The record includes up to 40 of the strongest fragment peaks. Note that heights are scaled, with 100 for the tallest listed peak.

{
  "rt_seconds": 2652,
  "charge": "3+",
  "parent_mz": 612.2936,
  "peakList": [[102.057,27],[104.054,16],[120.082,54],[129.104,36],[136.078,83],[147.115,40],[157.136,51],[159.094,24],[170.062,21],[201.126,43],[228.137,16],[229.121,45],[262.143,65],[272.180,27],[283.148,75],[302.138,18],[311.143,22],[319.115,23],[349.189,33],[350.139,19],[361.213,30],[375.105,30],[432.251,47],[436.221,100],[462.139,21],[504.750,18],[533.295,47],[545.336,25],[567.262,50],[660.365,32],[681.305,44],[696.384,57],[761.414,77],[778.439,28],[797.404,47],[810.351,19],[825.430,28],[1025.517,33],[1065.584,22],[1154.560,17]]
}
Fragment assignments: 349.189 y3+, 436.221 y4+, 567.262 y5+, 681.305 y6+, 810.351 y7+, 797.404 b6+, 1025.517 b8+, 1154.560 b9+, 504.750 b8-NH3++, 272.180 a2+, 102.057 imm E, 104.054 imm M, 159.094 imm W
Possible sequences:
1. WIRPEDLDENMSSSR | fairly confident, 90%
Mods: none
Formula: C76H119N23O28S
Precursor error: +14.9 ppm
Intensity explained: 30%
Backbone bonds with an ion: 6 of 14
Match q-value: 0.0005
Neutral mass: 1833.859 Da

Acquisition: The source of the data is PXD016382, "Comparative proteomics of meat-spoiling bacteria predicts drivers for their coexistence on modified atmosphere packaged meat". Sample details: material: bacterial cells; medium: meat simulation medium; time: exponential growth phase. For digestion, trypsin was used. Mass spectrometer: Q Exactive HF-X. Fragmentation method: HCD.